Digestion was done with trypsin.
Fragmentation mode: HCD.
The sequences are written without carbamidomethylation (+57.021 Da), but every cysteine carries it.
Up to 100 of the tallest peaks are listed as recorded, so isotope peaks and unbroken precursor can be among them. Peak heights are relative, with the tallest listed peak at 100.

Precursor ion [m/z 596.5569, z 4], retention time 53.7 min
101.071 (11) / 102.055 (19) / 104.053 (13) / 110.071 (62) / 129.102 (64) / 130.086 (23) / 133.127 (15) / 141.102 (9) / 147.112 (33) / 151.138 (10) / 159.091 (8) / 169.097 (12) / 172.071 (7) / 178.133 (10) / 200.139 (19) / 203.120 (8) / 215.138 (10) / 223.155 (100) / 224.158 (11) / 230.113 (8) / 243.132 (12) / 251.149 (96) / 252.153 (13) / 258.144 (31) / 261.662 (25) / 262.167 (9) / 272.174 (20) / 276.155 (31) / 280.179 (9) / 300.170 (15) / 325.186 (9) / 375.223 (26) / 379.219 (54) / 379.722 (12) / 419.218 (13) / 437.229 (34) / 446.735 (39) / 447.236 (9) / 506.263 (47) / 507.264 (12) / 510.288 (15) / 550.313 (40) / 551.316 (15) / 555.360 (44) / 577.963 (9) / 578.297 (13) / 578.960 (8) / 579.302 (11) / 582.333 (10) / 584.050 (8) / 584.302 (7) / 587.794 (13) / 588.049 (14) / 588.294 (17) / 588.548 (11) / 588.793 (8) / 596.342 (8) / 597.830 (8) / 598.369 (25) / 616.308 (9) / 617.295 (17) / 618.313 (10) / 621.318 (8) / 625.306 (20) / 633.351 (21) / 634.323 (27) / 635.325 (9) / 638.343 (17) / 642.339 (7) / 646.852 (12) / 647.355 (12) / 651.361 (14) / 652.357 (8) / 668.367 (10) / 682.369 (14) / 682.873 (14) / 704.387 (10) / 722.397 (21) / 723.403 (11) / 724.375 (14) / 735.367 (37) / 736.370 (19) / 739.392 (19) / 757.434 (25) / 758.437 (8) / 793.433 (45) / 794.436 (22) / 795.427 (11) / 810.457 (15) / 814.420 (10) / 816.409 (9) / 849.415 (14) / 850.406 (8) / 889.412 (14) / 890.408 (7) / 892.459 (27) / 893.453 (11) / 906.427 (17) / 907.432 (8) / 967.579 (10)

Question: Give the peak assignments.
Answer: 101.071 is immonium Q, 102.055 is immonium E, 104.053 is immonium M, 110.071 is immonium H, 129.102 is y1-H2O, 130.086 is y1-NH3, 147.112 is y1, 159.091 is immonium W, 172.071 is int. NG, 200.139 is int. AK, 215.138 is int. IT, 223.155 is a2, 224.158 is a2+i, 230.113 is int. TQ, 243.132 is int. LE, 251.149 is b2, 252.153 is b2+i, 258.144 is y2-H2O, 272.174 is int. IW-CO, 276.155 is y2, 300.170 is int. IW, 375.223 is y3, 419.218 is b3-H2O, 437.229 is b3, 506.263 is y4, 507.264 is y4+i, 550.313 is b4, 551.316 is b4+i, 582.333 is b10^2, 616.308 is y5-H2O, 617.295 is y5-NH3, 633.351 is b5-H2O, 634.323 is y5, 635.325 is y5+i, 638.343 is b11-NH3^2, 646.852 is b11^2, 647.355 is b11^2+i, 651.361 is b5, 682.369 is b12^2, 682.873 is b12^2+i, 704.387 is b6-H2O, 722.397 is b6, 723.403 is b6+i, 735.367 is y6, 736.370 is y6+i, 739.392 is b13^2, 793.433 is b7, 794.436 is b7+i, 816.409 is b15-NH3^2, 849.415 is y7, 889.412 is y8-NH3, 890.408 is y8-NH3+i, 906.427 is y8, 907.432 is y8+i

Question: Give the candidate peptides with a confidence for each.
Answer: HIWITAAKLEEANGNTQMVEK (very strong, 99%)

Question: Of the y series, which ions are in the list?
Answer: y1, y2, y3, y4, y5, y6, y7 and y8.

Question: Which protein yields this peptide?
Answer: Pre-mRNA-processing factor 6 (PRPF6, O94906), residues 465 to 485.

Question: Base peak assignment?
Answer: The annotation at m/z 223.155 is a2, which stands for the first 2 residues (HI), charge 1+, minus CO.

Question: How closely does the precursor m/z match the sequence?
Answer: Theoretical m/z = 596.5573, thus error = -0.7 ppm.